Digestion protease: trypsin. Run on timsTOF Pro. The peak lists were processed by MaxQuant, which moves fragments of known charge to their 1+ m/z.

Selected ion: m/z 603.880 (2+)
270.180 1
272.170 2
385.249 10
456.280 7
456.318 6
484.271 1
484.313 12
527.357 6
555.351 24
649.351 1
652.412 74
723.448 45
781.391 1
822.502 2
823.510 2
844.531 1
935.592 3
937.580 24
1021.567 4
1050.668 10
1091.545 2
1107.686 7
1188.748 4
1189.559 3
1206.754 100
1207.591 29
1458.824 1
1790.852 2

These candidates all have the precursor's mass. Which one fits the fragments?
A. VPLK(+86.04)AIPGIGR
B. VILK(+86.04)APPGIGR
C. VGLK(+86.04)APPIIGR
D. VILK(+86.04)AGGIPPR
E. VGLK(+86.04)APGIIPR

Option E, VGLK(+86.04)APGIIPR.

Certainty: good
Fragment ions:
270.180: b3+
272.170: y2+
385.249: y3+
456.280: GLK(+86.04)A internal
456.318: a4+
484.313: b4+
527.357: a5+
555.351: b5+
652.412: b6+
723.448: y7+
822.502: b8+
935.592: b9+
937.580: y8+
1050.668: y9+
1107.686: y10+
1206.754: precursor+